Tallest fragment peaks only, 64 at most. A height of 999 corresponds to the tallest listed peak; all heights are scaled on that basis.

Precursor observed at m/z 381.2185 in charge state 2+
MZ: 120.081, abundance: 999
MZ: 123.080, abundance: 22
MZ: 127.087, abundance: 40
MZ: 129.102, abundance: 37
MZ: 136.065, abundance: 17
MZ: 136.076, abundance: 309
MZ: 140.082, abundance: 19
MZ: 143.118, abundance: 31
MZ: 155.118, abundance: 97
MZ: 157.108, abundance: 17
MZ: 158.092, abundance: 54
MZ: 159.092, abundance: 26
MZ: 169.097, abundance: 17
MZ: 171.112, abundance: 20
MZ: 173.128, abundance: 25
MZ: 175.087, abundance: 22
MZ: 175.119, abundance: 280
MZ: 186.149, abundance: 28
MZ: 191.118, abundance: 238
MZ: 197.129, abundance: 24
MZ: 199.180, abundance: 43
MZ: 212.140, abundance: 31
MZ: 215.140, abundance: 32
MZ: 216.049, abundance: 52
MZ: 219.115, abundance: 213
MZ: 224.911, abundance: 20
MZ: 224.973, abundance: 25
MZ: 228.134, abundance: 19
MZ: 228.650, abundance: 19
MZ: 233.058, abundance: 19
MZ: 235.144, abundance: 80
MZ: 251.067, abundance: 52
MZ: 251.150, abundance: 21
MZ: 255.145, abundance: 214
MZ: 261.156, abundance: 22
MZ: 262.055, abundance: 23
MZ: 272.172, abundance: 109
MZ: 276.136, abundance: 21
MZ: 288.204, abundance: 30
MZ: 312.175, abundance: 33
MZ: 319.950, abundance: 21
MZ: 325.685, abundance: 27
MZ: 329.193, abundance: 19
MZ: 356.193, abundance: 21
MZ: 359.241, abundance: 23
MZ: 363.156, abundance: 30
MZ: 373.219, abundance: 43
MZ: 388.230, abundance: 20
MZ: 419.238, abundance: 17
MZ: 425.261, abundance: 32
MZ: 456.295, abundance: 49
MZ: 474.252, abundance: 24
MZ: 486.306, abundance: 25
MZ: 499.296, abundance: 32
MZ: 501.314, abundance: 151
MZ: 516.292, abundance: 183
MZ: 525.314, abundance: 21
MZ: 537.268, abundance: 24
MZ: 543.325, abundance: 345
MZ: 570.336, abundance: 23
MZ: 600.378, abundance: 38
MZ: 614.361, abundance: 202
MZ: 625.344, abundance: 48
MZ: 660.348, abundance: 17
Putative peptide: FAGLTPR 99%
PTMs: none
Elemental formula: C35H56N10O9
Calculated mass: 760.4232 Da
Precursor error: -1.0 ppm
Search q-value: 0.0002
Protein: Uncharacterized protein (PTSG_08732, F2UKJ2)
Protein's organism: Salpingoeca rosetta
Order not fixed by the main ion series: none
Ions assigned:
- imm F, 120.081
- internal GL-28, 143.118
- y1-18, 157.108
- y1-17, 158.092
- internal GL, 171.112
- y1, 175.119
- a2, 191.118
- internal LT-18, 197.129
- internal LT, 215.140
- b2, 219.115
- y4-17^2, 235.144
- y2-17, 255.145
- y2, 272.172
- b3, 276.136
- y3-17, 356.193
- y3, 373.219
- y4, 486.306
- y5-18, 525.314
- y5, 543.325
- y6, 614.361

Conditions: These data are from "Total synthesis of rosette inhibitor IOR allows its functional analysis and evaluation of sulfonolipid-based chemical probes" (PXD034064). The protease here was trypsin.